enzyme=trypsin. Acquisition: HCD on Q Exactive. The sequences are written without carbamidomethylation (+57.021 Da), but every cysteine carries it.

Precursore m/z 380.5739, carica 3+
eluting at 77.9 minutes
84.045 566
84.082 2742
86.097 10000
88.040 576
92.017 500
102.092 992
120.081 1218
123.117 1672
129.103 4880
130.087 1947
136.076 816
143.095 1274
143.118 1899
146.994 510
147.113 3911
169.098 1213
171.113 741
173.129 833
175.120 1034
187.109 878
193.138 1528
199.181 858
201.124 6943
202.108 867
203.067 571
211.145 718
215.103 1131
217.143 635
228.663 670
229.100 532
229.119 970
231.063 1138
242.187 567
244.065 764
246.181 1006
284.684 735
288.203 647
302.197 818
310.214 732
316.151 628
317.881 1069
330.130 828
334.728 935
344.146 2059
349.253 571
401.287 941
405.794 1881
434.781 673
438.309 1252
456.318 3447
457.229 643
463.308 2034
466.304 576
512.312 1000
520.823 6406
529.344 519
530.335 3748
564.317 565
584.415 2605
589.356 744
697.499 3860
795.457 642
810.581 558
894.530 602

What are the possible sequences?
{"VN[Deamidated]DIIKPLVK": "99%"}

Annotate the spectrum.
86.097  immonium L/I
201.124  internal-DI-CO
520.823  y9^2+
129.103  y1-H2O
147.113  y1
697.499  y6
456.318  y4
84.082  immonium K-NH3
584.415  y5
344.146  internal-N[Deamidated]DI
463.308  y8^2+
130.087  y1-NH3
405.794  y7^2+
438.309  y4-H2O
231.063  internal-N[Deamidated]D
215.103  b2
246.181  y2
512.312  y9-NH3^2+
229.119  internal-DI
187.109  a2
330.130  b3
310.214  internal-PLV
211.145  internal-PL
228.663  y4^2+
457.229  internal-N[Deamidated]DII
894.530  b8
88.040  immonium D
349.253  y6^2+
203.067  internal-N[Deamidated]D-CO
242.187  internal-IK
810.581  y7

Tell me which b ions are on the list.
b2, b3 and b8.

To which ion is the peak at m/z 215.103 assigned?
That's b2 at m/z 215.103, in other words the first 2 residues (VN), charge 1+.